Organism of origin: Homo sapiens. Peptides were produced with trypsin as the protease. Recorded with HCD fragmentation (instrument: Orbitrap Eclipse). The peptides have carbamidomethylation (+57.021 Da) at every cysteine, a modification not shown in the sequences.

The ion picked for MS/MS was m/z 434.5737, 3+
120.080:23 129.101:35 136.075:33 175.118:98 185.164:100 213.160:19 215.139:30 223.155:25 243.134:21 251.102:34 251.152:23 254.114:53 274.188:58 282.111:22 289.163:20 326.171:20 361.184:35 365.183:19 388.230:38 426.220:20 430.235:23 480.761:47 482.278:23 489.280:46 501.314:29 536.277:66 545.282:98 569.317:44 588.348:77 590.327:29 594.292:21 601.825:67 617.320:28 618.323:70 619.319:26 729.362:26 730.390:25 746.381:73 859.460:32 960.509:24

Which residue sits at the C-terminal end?
Arginine (R).

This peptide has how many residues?
A total of 11 residues.

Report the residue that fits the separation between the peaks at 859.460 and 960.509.
The step is 101.049; threonine (T) has residue mass 101.048 and matches it.

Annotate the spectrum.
{"175.118": "y1 +R", "361.184": "y3 +GE", "489.280": "y4 +K", "618.323": "y5 +E", "746.381": "y6 +Q", "859.460": "y7 +L", "430.235": "y7 2+", "960.509": "y8 +T", "480.761": "y8 2+", "545.282": "y9 2+ +E", "601.825": "y10 2+ +L", "213.160": "b2 +VL", "729.362": "y6-NH3", "365.183": "y6-NH3 2+", "536.277": "y9-H2O 2+", "185.164": "a2", "215.139": "internal-TL", "243.134": "internal-LE"}

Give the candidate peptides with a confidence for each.
VLETLQEKGER 0.99